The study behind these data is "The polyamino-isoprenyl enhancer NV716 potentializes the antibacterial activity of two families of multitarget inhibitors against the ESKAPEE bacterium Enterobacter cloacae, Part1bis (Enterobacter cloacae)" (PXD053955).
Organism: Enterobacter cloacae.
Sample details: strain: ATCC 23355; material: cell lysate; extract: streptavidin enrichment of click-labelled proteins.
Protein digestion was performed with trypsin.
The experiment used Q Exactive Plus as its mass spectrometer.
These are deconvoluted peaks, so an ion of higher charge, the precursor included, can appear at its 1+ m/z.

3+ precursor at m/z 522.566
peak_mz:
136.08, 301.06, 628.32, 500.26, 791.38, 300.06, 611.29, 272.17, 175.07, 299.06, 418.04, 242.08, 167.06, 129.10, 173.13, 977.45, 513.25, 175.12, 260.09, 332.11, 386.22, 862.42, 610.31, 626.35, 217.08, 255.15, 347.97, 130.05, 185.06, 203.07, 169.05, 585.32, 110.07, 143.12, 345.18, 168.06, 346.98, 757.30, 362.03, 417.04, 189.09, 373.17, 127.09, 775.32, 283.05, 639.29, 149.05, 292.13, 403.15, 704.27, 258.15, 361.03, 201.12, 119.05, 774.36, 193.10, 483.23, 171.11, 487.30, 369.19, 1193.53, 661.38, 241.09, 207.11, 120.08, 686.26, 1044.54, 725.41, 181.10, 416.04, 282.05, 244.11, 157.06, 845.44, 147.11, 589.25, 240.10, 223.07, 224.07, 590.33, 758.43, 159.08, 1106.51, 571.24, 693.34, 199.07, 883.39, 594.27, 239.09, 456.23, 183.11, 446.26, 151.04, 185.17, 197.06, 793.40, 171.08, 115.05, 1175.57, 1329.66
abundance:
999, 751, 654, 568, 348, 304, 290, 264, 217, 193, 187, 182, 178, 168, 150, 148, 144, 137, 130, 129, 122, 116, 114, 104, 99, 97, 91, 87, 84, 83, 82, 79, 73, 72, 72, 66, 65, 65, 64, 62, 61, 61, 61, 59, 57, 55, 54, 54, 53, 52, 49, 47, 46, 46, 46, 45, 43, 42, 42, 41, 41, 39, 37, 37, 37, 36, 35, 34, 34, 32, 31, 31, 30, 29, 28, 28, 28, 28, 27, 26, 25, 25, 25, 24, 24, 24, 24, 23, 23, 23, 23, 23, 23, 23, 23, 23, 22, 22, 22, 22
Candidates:
1) DSGLSEDAYQNNPR (confidence 99%)
Mods: none
Chemical formula: C63H96N20O27
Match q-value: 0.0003
Source protein: 3-oxoacyl-[acyl-carrier-protein] synthase 1 (TUM16652_16860, A0ABD0BNJ8)
Position in protein: 85-98
Taxon: Enterobacter cloacae
Neutral mass: 1564.676 Da
Stretches of unproven order: D1-S2, S5-E6
Identified fragments: {"175.12": "y1 +R", "272.17": "y2 +P", "386.22": "y3 +N", "500.26": "y4 +N", "628.32": "y5 +Q", "791.38": "y6 +Y", "862.42": "y7 +A", "977.45": "y8 +D", "1193.53": "y10 +SE", "203.07": "b2 +DS", "260.09": "b3 +G", "373.17": "b4 +L", "589.25": "b6 +SE", "704.27": "b7 +D", "775.32": "b8 +A", "255.15": "y2-NH3", "369.19": "y3-NH3", "483.23": "y4-NH3", "611.29": "y5-NH3", "774.36": "y6-NH3", "185.06": "b2-H2O", "242.08": "b3-H2O", "571.24": "b6-H2O", "686.26": "b7-H2O", "757.30": "b8-H2O", "175.07": "a2", "345.18": "a4", "143.12": "int(GL-CO)", "171.11": "int(GL)", "173.13": "int(LS-CO)", "183.11": "int(LS-H2O)", "189.09": "int(SE-CO)", "199.07": "int(SE-H2O)", "201.12": "int(LS)", "217.08": "int(SE)", "258.15": "int(SGL)", "292.13": "int(YQ)", "332.11": "int(SED)", "136.08": "imm. Y"}